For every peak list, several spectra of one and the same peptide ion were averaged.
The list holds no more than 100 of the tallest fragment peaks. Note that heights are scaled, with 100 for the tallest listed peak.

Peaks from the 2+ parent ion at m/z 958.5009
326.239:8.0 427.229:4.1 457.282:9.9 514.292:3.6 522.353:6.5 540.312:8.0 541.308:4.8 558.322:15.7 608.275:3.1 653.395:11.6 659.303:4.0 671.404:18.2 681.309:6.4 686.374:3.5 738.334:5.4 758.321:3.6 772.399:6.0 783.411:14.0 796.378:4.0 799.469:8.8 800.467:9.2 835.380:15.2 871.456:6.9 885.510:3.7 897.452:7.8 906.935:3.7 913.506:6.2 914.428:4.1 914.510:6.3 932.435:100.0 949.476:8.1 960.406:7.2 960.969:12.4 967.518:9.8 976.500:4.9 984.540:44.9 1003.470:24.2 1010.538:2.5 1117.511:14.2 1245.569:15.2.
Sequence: VLLMTLQNAPPGLDYDR (99%)
Share of listed intensity explained: 77%; Bonds covered: 10 of 16
Interpreted peaks:
- b3, 326.239
- internal LQNA, 427.229
- b4, 457.282
- b5-H2O, 540.312
- b5-H2O 13C, 541.308
- b5, 558.322
- b6-H2O, 653.395
- b6, 671.404
- y5, 681.309
- y6, 738.334
- b7, 799.469
- y7, 835.380
- a8, 885.510
- b8, 913.506
- y8-H2O, 914.428
- b8 13C, 914.510
- y8, 932.435
- precursor-H2O++, 949.476
- b9-NH3, 967.518
- b9, 984.540
- y9, 1003.470
- y10, 1117.511
- y11, 1245.569

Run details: The analysed material came from Zea mays. Fragmentation mode: CID.